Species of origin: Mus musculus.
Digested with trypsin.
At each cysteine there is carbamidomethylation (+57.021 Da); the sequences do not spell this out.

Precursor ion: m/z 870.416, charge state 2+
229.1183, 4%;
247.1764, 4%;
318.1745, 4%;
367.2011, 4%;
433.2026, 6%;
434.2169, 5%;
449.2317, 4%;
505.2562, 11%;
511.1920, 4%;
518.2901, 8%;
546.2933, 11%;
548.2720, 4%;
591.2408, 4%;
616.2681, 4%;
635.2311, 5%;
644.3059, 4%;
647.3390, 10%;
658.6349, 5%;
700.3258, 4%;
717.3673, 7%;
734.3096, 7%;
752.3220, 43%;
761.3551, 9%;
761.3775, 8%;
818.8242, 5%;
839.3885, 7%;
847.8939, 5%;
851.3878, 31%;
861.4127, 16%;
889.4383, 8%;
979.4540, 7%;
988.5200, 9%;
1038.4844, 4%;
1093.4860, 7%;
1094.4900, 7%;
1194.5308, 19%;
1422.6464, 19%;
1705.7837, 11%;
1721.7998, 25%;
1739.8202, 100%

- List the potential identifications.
  AFVDLTNQVSCSGDVK
Estimated confidence: 0.99
Alternative assignments: n/a

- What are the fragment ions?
  229.12 is internal-DL | 318.17 is b_3 | 433.20 is b_4 | 505.26 is y_5 | 546.29 is b_5 | 647.34 is b_6 | 734.31 is y_7-H2O | 752.32 is y_7 | 761.36 is y_14^2+ | 761.38 is b_7 | 851.39 is y_8 | 861.41 is precursor-H2O^2+ | 889.44 is b_8 | 979.45 is y_9 | 988.52 is b_9 | 1093.49 is y_10 | 1094.49 is y_10 isotope | 1194.53 is y_11 | 1422.65 is y_13 | 1739.82 is precursor

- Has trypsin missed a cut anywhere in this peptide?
  None were missed.